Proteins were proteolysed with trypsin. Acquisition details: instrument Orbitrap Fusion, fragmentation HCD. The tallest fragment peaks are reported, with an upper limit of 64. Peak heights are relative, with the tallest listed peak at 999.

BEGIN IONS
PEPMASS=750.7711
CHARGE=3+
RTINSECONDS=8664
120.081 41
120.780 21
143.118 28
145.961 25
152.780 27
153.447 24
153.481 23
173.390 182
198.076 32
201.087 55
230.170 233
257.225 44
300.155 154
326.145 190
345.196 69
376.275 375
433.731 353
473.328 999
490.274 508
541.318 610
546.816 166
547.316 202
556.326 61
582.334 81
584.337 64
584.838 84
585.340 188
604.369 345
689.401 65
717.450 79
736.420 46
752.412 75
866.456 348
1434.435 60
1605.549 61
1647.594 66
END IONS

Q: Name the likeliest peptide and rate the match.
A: (+229.16)-DPVPNNLLAVAEAIMPK(+229.16) - 0.99

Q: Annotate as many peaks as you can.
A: 201.087 -> int. AE, 230.170 -> whole tag, 300.155 -> int. VAE, 326.145 -> int. PNN, 345.196 -> b1, 376.275 -> y1, 473.328 -> y2, 541.318 -> b3, 604.369 -> y3, 717.450 -> y4, 752.412 -> b5, 866.456 -> b6

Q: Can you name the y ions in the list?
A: y1, y2, y3 and y4.

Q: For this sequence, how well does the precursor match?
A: Using the theoretical m/z of 750.7692, one obtains an error of +2.5 ppm.

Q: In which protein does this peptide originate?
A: E3 ubiquitin-protein ligase Ubr3 (Ubr3, Q9W3M3), residues 300 to 316.

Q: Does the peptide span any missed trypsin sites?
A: None present.